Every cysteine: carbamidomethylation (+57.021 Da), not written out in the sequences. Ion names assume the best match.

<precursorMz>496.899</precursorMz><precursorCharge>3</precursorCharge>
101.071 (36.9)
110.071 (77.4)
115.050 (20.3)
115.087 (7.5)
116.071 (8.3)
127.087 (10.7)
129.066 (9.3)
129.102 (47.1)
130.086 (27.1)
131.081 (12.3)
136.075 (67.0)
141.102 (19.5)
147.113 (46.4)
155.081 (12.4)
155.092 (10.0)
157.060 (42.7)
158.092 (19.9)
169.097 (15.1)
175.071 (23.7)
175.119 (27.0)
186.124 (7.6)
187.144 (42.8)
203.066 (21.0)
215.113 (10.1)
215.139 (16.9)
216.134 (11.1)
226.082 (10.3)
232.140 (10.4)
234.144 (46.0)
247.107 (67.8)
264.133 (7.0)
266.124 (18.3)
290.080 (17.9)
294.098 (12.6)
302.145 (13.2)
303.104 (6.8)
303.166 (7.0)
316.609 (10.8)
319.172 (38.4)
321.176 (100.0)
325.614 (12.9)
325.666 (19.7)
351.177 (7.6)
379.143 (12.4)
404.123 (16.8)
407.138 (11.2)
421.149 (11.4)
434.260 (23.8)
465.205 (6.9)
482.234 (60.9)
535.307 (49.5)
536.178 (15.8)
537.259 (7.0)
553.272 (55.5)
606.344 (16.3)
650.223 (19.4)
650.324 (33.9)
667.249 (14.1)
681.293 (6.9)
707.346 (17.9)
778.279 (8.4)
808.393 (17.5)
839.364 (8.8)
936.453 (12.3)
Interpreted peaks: y1 +R (175.119) | y2 +G (232.140) | y3 +S (319.172) | y4 +Y (482.234) | y5 +A (553.272) | y6 +P (650.324) | y6++ (325.666) | y7 +G (707.346) | y8 +T (808.393) | y9 +Q (936.453) | y10++ +H (537.259) | b2 +SD (203.066) | b6 (681.293) | b8 +TG (839.364) | y1-NH3 (158.092) | y2-NH3 (215.113) | y3-NH3 (302.145) | y4-NH3 (465.205) | a2 (175.071) | NVH internal (351.177) | imm Q (101.071) | imm H (110.071) | imm Y (136.075)
Sequence: SDNVHQTGPAYSGR
Estimated probability: 0.99
Modified residues: none
Chemical formula: C61H93N21O23
Explained intensity: 40%
Cleavages seen: 11 of 13
Protein: CEA cell adhesion molecule 4 (Ceacam4, F7FL34)
Location: 85-98
Organism: Rattus norvegicus
Observed mass: 1487.675 Da
Residues the ladder does not order: S1-D2, N3-V4

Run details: Sample species: Rattus norvegicus. Sample conditions: method: nanoLC-MS/MS, data-dependent acquisition, label-free. The protein sample was treated with trypsin for digestion.